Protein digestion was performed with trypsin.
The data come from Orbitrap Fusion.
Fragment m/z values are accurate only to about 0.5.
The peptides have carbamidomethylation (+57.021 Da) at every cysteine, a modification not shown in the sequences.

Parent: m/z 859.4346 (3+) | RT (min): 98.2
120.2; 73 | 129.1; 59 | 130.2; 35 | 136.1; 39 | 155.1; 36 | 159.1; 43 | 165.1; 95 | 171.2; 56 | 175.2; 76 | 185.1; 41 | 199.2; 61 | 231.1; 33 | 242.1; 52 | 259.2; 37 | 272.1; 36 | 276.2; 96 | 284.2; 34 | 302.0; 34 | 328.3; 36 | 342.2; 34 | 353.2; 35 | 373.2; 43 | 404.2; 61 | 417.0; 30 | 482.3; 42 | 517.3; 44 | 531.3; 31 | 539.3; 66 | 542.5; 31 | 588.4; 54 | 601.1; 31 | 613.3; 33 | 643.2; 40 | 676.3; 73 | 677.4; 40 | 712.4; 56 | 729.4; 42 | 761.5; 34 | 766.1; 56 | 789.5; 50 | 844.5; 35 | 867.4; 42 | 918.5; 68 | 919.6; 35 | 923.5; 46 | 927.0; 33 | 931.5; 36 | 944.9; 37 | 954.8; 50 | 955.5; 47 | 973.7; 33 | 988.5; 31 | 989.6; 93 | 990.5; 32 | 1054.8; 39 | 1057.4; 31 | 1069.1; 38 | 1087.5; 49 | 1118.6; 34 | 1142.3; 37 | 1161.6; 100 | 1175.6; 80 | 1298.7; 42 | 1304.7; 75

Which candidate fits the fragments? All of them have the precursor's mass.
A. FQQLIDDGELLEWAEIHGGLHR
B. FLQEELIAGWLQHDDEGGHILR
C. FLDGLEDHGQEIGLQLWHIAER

Option A, FQQLIDDGELLEWAEIHGGLHR. Matched fragment ions of the b and y series: 17 for A, 2 for B and 3 for C.

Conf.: 99%
Peak annotations:
m/z 276.2: b2
m/z 989.6: y9
m/z 1175.6: y10
m/z 175.2: y1
m/z 1304.7: y11
m/z 120.2: Imm-F
m/z 676.3: y6
m/z 918.5: y8
m/z 539.3: y5
m/z 404.2: b3
m/z 766.1: y13^2
m/z 789.5: y7
m/z 1087.5: y19^2
m/z 517.3: b4
m/z 159.1: Imm-W
m/z 482.3: y4
m/z 677.4: y6 iso1
m/z 919.6: y8 iso1
m/z 990.5: y9 iso1